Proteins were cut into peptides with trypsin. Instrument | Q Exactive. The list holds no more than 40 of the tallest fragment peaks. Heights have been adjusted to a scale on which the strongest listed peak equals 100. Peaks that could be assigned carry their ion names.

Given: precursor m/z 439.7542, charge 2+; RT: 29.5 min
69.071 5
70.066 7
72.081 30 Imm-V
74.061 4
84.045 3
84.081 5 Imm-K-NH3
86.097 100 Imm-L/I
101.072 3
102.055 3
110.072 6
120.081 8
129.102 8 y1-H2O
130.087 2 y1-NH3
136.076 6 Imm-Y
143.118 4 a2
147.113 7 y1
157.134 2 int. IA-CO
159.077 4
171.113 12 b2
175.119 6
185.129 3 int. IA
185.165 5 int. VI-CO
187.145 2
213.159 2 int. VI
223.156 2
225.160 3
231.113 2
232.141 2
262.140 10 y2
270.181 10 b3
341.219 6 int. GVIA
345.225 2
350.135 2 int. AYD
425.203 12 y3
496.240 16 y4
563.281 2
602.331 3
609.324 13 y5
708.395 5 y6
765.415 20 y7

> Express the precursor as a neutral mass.
Multiplying (m/z − 1.00728) by 2 gives a neutral mass of 877.494 Da.

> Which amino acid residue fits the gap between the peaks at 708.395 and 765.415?
The gap equals 57.020 and corresponds to glycine (G), which has a residue mass of 57.021.

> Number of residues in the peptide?
8 residues.

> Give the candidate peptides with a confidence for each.
IGVIAYDK
Chance of being right: 0.99

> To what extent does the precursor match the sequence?
The mass error is +3.3 ppm, as the calculated m/z is 439.7527.

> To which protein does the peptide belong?
Transcription termination/antitermination protein NusA (nusA, A0AA88Z5J6, Burkholderia cepacia), residues 238 to 245.

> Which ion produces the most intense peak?
Peak at m/z 86.097, assigned Imm-L/I: the immonium ion of leucine or isoleucine.